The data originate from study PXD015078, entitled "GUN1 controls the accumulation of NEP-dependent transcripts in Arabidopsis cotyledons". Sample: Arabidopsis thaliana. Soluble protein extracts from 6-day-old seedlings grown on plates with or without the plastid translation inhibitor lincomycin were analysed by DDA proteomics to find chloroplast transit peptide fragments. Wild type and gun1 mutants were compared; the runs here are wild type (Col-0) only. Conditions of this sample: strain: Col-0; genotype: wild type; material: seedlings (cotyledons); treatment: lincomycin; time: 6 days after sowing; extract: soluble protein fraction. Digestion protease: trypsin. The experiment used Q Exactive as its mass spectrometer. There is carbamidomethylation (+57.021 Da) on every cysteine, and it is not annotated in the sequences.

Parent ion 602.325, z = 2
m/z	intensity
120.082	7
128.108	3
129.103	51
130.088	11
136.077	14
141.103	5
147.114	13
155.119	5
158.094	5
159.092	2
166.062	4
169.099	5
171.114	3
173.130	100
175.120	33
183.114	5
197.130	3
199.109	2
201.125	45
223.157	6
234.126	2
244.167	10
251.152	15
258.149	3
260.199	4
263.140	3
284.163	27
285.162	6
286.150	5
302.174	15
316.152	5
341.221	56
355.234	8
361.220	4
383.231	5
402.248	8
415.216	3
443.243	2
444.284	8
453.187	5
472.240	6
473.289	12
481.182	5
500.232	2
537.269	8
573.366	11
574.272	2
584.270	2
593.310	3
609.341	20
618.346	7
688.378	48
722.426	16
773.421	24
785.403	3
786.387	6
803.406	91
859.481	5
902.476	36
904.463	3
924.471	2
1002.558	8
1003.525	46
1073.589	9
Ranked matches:
1. SLTVDSQAVQR (0.99)
Mods: none | Elemental formula: C49H86N16O19 | Theoretical neutral mass: 1202.6255 Da | Explained intensity: 56% | Backbone bonds with an ion: 7 of 10 | Neutral mass: 1202.635 Da
Interpreted peaks: {"a2": 173.130, "y7": 803.406, "y6": 688.378, "y9": 1003.525, "b2": 201.125, "y8": 902.476, "y1": 175.120, "b3-H2O": 284.163, "b3": 302.174, "y4": 473.289, "y3": 402.248, "y7-NH3": 786.387, "TVD internal": 316.152, "b4-H2O": 383.231, "b2-H2O": 183.114, "y2-NH3": 286.150, "y1-NH3": 158.094, "AV internal": 171.114, "y7-H2O": 785.403}